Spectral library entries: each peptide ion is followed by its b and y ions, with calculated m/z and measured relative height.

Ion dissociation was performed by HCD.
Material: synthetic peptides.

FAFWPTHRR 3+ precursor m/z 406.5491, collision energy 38
-----
333.693(999) [y5^2]
175.119(929) [y1]
666.379(480) [y5]
426.733(360) [y6^2]
535.786(270) [y8^2]
219.113(260) [b2]
500.267(240) [y7^2]
468.279(80) [y3]
569.327(80) [y4]
234.643(70) [y3^2]
285.167(60) [y4^2]
331.220(50) [y2]
852.459(40) [y6]
-----

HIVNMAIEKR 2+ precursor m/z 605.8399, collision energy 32
-----
960.530(999) [y8]
251.150(519) [b2]
861.461(250) [y7]
1073.614(190) [y9]
303.214(160) [y2]
175.119(140) [y1]
616.378(70) [y5]
350.219(60) [b3]
747.418(60) [y6]
595.302(50) [b5]
537.310(40) [y9^2]
464.262(30) [b4]
545.341(30) [y4]
908.466(30) [b8]
432.257(20) [y3]
666.339(20) [b6]
779.423(20) [b7]
480.768(10) [y8^2]
-----

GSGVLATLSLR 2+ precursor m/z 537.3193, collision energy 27
-----
773.488(999) [y7]
660.404(779) [y6]
589.367(440) [y5]
301.151(270) [b4]
488.319(120) [y4]
375.235(110) [y3]
414.235(100) [b5]
202.082(60) [b3]
485.272(50) [b6]
929.578(50) [y9]
145.061(30) [b2]
175.119(30) [y1]
387.248(30) [y7^2]
288.203(20) [y2]
586.320(20) [b7]
872.556(20) [y8]
-----

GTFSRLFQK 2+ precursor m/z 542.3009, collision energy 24
-----
937.489(999) [b8]
809.430(699) [b7]
147.113(490) [y1]
463.266(470) [y7^2]
925.525(240) [y7]
275.171(220) [y2]
662.362(220) [b6]
778.457(190) [y6]
469.248(160) [b8^2]
422.240(140) [y3]
513.790(140) [y8^2]
159.076(110) [b2]
535.324(110) [y4]
549.278(80) [b5]
405.219(50) [b7^2]
389.732(40) [y6^2]
691.425(40) [y5]
-----

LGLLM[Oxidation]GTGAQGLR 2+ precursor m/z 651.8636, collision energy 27
-----
759.411(999) [y8]
906.446(869) [y9]
284.197(599) [b3]
510.269(430) [y10^2]
601.338(330) [b6]
544.320(190) [y5]
1019.530(190) [y10]
702.389(180) [y7]
453.727(160) [y9^2]
345.224(130) [y3]
397.281(130) [b4]
566.811(130) [y11^2]
473.283(90) [y4]
175.119(80) [y1]
595.322(80) [y12^2]
171.113(50) [b2]
1189.636(30) [y12]
288.203(20) [y2]
958.503(20) [b10]
1128.608(10) [b12]
1132.614(10) [y11]
-----

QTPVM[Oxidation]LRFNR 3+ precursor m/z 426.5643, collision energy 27
-----
524.790(999) [y8^2]
476.263(150) [y7^2]
426.729(130) [y6^2]
575.313(120) [y9^2]
705.415(100) [y5]
852.451(100) [y6]
592.331(90) [y4]
289.162(80) [y2]
951.519(80) [y7]
230.114(50) [b2]
436.230(40) [y3]
175.119(30) [y1]
353.211(30) [y5^2]
-----

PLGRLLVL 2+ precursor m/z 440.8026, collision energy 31
-----
783.545(999) [y7]
670.461(989) [y6]
650.435(689) [b6]
325.721(519) [b6^2]
749.503(270) [b7]
132.102(210) [y1]
269.179(120) [b5^2]
537.351(120) [b5]
231.170(110) [y2]
375.255(90) [b7^2]
211.144(80) [b2]
424.267(70) [b4]
212.637(30) [b4^2]
-----

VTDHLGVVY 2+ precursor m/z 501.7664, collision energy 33
-----
722.383(999) [b7]
182.081(829) [y1]
623.315(639) [b6]
566.293(220) [b5]
821.452(220) [b8]
281.150(210) [y2]
453.209(150) [b4]
903.457(30) [y8]
201.123(20) [b2]
802.409(20) [y7]
-----

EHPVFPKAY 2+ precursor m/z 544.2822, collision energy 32
-----
267.109(999) [b2]
478.266(659) [y4]
821.456(559) [y7]
625.334(270) [y5]
182.081(190) [y1]
610.298(150) [b5]
253.118(110) [y2]
381.213(90) [y3]
411.231(80) [y7^2]
463.230(70) [b4]
724.403(50) [y6]
479.761(40) [y8^2]
364.162(30) [b3]
707.351(30) [b6]
453.745(20) [b8^2]
418.227(10) [b7^2]
-----

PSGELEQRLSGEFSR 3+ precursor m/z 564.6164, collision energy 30
-----
797.895(999) [y14^2]
754.379(470) [y13^2]
661.347(140) [y11^2]
540.283(100) [y9^2]
185.092(60) [b2]
604.805(60) [y10^2]
725.868(50) [y12^2]
371.156(30) [b4]
175.119(20) [y1]
409.219(20) [y3]
682.315(20) [y6]
795.400(20) [y7]
242.114(10) [b3]
449.225(10) [b8^2]
595.283(10) [y5]
-----

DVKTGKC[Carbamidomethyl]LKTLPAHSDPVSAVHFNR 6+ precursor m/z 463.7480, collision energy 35
-----
415.717(999) [y7^2]
287.148(979) [y4^2]
436.230(809) [y3]
573.289(779) [y4]
584.642(390) [b16^3]
175.119(380) [y1]
336.682(340) [y5^2]
513.778(280) [y9^2]
830.427(250) [y7]
672.358(200) [y5]
511.923(180) [y14^3]
372.201(170) [y6^2]
289.162(150) [y2]
455.893(150) [y12^3]
546.299(130) [b15^3]
515.789(120) [b9^2]
342.854(110) [y9^3]
465.251(110) [y8^2]
566.313(100) [b10^2]
743.395(90) [y6]
215.103(80) [b2]
343.198(80) [b3]
517.289(70) [b14^3]
549.618(50) [y15^3]
614.807(50) [y11^2]
616.993(50) [b17^3]
622.855(50) [b11^2]
706.900(50) [b13^2]
629.362(40) [b6]
1026.548(40) [y9]
415.573(30) [b11^3]
451.742(30) [b8^2]
479.573(30) [y13^3]
683.337(30) [y12^2]
929.495(30) [y8]
377.878(20) [b10^3]
447.923(20) [b12^3]
471.603(20) [b13^3]
571.291(20) [y10^2]
767.381(20) [y14^2]
876.459(20) [b16^2]
-----